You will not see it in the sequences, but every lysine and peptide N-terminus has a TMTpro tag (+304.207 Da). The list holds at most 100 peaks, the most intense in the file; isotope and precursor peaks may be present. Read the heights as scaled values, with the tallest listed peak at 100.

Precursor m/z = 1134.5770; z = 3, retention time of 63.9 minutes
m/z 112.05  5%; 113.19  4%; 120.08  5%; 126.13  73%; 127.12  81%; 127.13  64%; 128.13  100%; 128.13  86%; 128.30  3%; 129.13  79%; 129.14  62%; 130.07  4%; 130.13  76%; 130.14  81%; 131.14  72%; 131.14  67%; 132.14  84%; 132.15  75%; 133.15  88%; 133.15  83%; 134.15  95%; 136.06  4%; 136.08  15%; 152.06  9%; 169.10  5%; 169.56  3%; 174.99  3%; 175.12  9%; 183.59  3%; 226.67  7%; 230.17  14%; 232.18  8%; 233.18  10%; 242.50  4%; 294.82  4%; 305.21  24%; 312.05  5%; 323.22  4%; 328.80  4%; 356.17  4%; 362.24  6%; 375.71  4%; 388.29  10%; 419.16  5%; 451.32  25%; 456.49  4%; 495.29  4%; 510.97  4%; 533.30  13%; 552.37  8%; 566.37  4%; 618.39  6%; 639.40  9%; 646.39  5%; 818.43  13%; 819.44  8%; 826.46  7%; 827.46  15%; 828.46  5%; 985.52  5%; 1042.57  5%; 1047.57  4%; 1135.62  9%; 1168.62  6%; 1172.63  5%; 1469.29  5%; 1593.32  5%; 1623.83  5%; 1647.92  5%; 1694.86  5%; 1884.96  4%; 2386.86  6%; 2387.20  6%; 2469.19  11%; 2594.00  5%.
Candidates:
* GGNIGDGGGAADRVINQILTEM(ox)DGMSTK | highly likely
Calculated mass: 3400.7212 Da
Mass error: -3.5 ppm
Matched intensity: 84%
Cleavages seen: 9 of 27
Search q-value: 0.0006
Protein match: Transitional endoplasmic reticulum ATPase (VCP, P55072)
Taxon: Homo sapiens
Observed mass: 3400.709 Da
Order not fixed by the main ion series: G2-N3, G5-D6, G7-I18, L19-D23, G24-M25
Peaks accounted for: 451.32 is y1 | 552.37 is y2 | 639.40 is y3 | 827.46 is y5 | 362.24 is b1 | 533.30 is b3 | 646.39 is b4 | 818.43 is b6 | 985.52 is b18(2+) | 618.39 is a4 | 305.21 is whole tag | 126.13 is reporter | 127.12 is reporter | 127.13 is reporter | 128.13 is reporter | 128.13 is reporter | 129.13 is reporter | 129.14 is reporter | 130.13 is reporter | 130.14 is reporter | 131.14 is reporter | 131.14 is reporter | 132.14 is reporter | 132.15 is reporter | 133.15 is reporter | 133.15 is reporter | 134.15 is reporter | 819.44 is b6 M+1 | 828.46 is y5 M+1

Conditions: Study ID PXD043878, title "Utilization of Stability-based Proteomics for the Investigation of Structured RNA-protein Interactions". Species: Homo sapiens. Conditions of this sample: strain: LNCaP; material: nuclear lysate. Enzyme: trypsin. Mass spectrometer Orbitrap Exploris 480, fragmentation HCD.